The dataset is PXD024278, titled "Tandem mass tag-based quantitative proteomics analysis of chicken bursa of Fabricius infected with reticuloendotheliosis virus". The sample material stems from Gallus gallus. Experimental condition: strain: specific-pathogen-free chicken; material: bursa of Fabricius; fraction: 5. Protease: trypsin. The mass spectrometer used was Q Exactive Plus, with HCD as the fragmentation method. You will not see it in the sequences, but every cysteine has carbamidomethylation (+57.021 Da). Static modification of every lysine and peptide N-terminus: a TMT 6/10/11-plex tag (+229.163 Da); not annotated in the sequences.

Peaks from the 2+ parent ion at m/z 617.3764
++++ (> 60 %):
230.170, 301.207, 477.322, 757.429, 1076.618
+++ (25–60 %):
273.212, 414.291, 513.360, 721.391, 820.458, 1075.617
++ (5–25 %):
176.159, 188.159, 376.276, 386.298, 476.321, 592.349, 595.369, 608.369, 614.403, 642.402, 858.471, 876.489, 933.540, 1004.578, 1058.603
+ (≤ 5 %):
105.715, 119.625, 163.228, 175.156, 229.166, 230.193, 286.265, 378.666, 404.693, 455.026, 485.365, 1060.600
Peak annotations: y1 +K at 376.276, y2 +T at 477.322, y3 +D at 592.349, y4 +E at 721.391, y5 +V at 820.458, y6 +L at 933.540, b1 +A at 301.207, b2 +L at 414.291, b3 +V at 513.360, b4 +E at 642.402, b5 +D at 757.429, b6 +T at 858.471, a1 at 273.212, a2 at 386.298, a3 at 485.365, a4 at 614.403, precursor-H2O++ at 608.369, tag ion at 230.170
Putative IDs:
1. ALVEDTK (confidence 99%)
Chemical formula: C49[13C]8H98N10[15N]2O17 | Explained intensity: 75% | Bond coverage: 6 of 6 | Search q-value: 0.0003 | Neutral mass: 1232.738 Da | Order not fixed by the main ion series: none